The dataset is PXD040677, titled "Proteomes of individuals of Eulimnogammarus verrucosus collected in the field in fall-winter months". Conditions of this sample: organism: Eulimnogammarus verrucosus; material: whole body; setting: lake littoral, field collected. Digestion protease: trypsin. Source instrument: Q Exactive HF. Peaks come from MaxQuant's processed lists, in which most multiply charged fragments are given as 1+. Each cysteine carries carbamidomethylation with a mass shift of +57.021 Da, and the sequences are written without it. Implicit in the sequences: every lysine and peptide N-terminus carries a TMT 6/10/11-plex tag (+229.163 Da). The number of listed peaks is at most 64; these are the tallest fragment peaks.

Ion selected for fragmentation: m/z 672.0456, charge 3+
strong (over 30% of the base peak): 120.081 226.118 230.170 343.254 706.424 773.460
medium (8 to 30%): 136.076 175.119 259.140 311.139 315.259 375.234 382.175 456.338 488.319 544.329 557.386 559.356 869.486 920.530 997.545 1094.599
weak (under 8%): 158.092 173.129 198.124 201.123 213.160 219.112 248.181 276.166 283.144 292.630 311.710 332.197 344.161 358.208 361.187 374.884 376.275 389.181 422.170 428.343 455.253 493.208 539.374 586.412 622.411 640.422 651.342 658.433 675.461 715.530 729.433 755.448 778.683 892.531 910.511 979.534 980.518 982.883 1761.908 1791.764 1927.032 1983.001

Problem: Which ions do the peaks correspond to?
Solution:
y1	175.119
y2	276.166
y3	375.234
y4	488.319
y5	559.356
y6	706.424
y7	869.486
y8	997.545
y9	1094.599
b1	343.254
b2	456.338
b3	557.386
b4	658.433
b5	773.460
b6	920.530
y1-NH3	158.092
y2-NH3	259.140
y3-NH3	358.208
y8-H2O	979.534
y8-NH3	980.518
b3-H2O	539.374
b4-H2O	640.422
b5-H2O	755.448
a1	315.259
a2	428.343
a6	892.531
int(VT-CO)	173.129
int(PQ-CO)	198.124
int(VT)	201.123
int(IV)	213.160
int(FA)	219.112
int(PQ)	226.118
int(YF-CO)	283.144
int(YF)	311.139
int(FAI)	332.197
int(YFA)	382.175
int(PQY)	389.181
Imm-F	120.081
Imm-Y	136.076
intact tag	230.170

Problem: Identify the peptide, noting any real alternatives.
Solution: ILTTDFPQYFAIVTR [99%]

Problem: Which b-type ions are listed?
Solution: b1, b2, b3, b4, b5 and b6.

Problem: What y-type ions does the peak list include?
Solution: y1, y2, y3, y4, y5, y6, y7, y8 and y9.

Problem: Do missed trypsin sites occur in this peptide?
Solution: None were missed.

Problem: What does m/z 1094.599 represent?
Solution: The peak at m/z 1094.599 is y9: the last 9 residues (PQYFAIVTR), charge 1+.